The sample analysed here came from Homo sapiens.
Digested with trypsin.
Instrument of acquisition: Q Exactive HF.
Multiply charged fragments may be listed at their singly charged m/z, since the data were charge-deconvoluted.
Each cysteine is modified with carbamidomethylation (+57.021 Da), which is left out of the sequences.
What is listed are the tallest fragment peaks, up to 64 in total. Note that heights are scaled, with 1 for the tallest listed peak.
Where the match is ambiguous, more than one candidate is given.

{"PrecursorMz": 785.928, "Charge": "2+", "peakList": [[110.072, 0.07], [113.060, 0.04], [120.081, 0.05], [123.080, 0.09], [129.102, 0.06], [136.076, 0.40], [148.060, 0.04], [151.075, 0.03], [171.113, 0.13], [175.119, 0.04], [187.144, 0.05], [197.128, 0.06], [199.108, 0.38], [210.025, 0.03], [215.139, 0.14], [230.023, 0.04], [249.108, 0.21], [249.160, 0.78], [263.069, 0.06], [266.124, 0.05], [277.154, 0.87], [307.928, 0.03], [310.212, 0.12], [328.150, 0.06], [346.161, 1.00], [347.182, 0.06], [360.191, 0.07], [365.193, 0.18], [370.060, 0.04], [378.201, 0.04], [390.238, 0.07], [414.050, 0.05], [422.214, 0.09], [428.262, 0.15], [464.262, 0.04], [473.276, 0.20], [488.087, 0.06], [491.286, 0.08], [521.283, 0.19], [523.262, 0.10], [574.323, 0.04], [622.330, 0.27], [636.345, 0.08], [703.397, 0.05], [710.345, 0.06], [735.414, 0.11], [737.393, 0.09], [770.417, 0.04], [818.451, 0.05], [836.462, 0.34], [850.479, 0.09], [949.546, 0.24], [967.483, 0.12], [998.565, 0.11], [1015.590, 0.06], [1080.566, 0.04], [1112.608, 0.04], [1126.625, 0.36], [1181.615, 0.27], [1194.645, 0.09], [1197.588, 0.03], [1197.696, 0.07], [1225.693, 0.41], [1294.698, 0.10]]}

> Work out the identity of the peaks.
148.06 (y1 +E), 249.11 (y2 +T), 346.16 (y3 +P), 710.35 (y6 +HQV), 967.48 (y9 +TGV), 1080.57 (y10 +L), 1181.62 (y11 +T), 1294.70 (y12 +I), 277.15 (b2 +IY), 390.24 (b3 +I), 491.29 (b4 +T), 998.57 (b9), 1126.63 (b10 +Q), 1225.69 (b11 +V), 328.15 (y3-H2O), 473.28 (b4-H2O), 703.40 (b13-H2O^2), 249.16 (a2), 1197.70 (a11), 171.11 (PT-CO internal), 187.14 (IT-CO internal), 197.13 (VP internal), 199.11 (PT internal), 215.14 (IT internal), 266.12 (HQ internal), 360.19 (YIT-H2O internal), 365.19 (VHQ internal), 378.20 (YIT internal), 422.21 (GVHQ internal), 464.26 (VHQV internal), 110.07 (H immonium), 136.08 (Y immonium)

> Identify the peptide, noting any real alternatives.
IYITLTGVHQVPTE
Conf.: almost certain, 99%

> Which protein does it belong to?
Calcyclin-binding protein (CACYBP, Q9HB71), residues 89 to 102.

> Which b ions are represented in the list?
b2, b3, b4, b9, b10 and b11.